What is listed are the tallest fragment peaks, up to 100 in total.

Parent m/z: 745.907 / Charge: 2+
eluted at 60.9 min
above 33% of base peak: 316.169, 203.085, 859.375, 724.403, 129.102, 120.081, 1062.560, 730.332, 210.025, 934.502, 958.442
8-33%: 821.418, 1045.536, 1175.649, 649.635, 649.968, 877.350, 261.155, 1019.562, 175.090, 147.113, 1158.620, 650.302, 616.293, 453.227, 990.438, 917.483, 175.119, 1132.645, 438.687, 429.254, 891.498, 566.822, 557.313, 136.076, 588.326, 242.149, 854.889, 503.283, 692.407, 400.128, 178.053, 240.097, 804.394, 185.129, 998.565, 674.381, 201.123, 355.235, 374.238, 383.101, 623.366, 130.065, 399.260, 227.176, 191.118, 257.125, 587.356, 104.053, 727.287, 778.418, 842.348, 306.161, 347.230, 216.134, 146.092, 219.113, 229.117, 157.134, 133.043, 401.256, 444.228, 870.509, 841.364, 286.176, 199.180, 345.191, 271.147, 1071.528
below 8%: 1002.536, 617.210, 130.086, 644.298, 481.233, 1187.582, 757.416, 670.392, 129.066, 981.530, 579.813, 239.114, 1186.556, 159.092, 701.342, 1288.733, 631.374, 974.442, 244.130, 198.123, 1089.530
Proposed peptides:
  MAILQIM[Oxidation]K[Carbamyl]ELNK	highly likely
Monoisotopic mass: 1489.7997 Da
Explained intensity: 41%
Backbone bonds with an ion: 10 of 11
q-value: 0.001
Organism: Homo sapiens
Order taken from the database: M1-A2
Assignments: y1 147.113 | y2 261.155 | y3 374.238 | y4 503.283 | y5 674.381 | y6 821.418 | y7 934.502 | y8 1062.560 | y9 1175.649 | y9++ 588.326 | y10 1288.733 | b2 203.085 | b3 316.169 | b4 429.254 | b5 557.313 | b6 670.392 | y1-H2O 129.102 | y1-NH3 130.086 | y2-NH3 244.130 | y6-CH4SO 757.416 | y6-NH3 804.394 | y7-CH4SO 870.509 | y7-NH3 917.483 | y8-CH4SO 998.565 | y8-NH3 1045.536 | y9-NH3 1158.620 | y9-NH3++ 579.813 | a2 175.090 | a4 401.256 | internal-ILQ 355.235 | imm. M 104.053

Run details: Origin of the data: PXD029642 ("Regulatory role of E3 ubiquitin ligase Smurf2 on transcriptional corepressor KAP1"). Species: Homo sapiens. Conditions of this sample: strain: HEK293T; material: cells; genotype: FLAG-KAP1 overexpression. Digestion was done with trypsin. Note that the data were acquired on Q Exactive with HCD fragmentation.